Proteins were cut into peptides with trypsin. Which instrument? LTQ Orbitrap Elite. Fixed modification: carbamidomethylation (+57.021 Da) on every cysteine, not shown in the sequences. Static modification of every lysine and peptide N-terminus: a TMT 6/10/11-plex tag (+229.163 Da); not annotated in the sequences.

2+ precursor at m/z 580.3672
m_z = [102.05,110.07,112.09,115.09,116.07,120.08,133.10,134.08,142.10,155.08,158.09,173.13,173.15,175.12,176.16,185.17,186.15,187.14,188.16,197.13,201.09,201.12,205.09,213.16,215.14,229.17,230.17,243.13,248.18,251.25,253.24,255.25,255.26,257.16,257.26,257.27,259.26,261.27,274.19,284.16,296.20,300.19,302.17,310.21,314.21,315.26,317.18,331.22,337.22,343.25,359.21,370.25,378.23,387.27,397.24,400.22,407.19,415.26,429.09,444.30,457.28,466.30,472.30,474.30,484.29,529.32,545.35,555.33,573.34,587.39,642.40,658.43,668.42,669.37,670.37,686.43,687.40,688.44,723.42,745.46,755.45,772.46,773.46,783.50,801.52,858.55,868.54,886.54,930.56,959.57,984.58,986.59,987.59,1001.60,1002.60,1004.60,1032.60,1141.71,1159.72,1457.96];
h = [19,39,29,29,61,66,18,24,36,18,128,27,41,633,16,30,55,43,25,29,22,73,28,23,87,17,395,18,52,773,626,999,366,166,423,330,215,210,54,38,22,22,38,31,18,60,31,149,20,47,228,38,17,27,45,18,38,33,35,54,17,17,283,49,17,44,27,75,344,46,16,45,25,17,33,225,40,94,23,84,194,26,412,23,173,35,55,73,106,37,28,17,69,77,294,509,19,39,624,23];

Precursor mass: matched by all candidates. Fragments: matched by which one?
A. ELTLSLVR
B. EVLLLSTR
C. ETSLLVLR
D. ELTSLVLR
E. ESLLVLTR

A, which is ELTLSLVR. b and y ions matched to peaks: 13 for A, 3 for B, 5 for C, 9 for D and 3 for E.

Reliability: confident
Interpreted peaks:
175.12 y1
274.19 y2
387.27 y3
474.30 y4
587.39 y5
688.44 y6
801.52 y7
359.21 b1
472.30 b2
573.34 b3
686.43 b4
773.46 b5
886.54 b6
158.09 y1-NH3
257.16 y2-NH3
370.25 y3-NH3
457.28 y4-NH3
783.50 y7-H2O
555.33 b3-H2O
668.42 b4-H2O
755.45 b5-H2O
868.54 b6-H2O
331.22 a1
444.30 a2
545.35 a3
658.43 a4
745.46 a5
858.55 a6
1159.72 prec
284.16 int(TLS-H2O)
296.20 int(LSL-H2O)
300.19 int(SLV)
302.17 int(TLS)
314.21 int(LSL)
415.26 int(LTLS)
102.05 E immonium
112.09 R-NH3 immonium
230.17 intact tag